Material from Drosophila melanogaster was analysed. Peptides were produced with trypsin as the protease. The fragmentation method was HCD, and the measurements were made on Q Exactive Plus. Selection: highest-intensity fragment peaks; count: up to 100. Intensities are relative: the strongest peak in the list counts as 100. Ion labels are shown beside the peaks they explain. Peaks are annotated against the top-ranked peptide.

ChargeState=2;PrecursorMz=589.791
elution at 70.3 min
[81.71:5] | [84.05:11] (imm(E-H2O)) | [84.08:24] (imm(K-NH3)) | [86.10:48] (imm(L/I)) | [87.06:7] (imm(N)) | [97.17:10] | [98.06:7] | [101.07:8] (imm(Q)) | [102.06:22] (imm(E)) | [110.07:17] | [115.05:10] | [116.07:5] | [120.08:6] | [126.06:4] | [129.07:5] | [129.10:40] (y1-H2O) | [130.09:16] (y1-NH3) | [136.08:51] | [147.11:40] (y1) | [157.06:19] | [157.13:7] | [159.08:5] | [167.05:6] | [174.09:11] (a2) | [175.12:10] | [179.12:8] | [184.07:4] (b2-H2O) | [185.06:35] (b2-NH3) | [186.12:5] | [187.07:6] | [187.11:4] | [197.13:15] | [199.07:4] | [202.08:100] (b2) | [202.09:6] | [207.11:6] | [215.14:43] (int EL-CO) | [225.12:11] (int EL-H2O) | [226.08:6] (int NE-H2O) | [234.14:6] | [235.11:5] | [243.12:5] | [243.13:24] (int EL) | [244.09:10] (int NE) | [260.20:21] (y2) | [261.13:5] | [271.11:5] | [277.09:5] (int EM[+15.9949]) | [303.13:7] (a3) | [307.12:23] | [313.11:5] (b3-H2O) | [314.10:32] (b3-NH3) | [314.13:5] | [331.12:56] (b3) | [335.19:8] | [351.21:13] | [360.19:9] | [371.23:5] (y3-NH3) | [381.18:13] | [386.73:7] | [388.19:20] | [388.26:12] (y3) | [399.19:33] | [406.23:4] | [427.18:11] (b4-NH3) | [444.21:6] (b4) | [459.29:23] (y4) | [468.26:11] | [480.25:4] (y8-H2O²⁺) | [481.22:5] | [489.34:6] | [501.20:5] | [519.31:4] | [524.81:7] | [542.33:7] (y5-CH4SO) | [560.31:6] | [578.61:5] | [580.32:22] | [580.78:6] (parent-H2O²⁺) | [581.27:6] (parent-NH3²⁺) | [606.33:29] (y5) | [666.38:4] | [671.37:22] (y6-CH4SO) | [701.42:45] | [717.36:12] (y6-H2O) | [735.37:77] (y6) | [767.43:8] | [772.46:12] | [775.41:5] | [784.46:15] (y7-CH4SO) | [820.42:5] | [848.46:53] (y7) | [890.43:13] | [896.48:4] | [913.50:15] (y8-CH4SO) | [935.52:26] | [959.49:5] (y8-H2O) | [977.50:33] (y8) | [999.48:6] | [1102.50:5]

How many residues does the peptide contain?
Length: 10 residues.

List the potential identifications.
SNELEM[+15.9949]AQLK
ID confidence: very high, 99%
Likely co-fragmented peptide: HSAGGAGENSETFIATSK [z=3] - 234.14 (y2); 335.19 (y3); 406.23 (y4); 481.22 (b6); 519.31 (y5); 666.38 (y6); 767.43 (y7)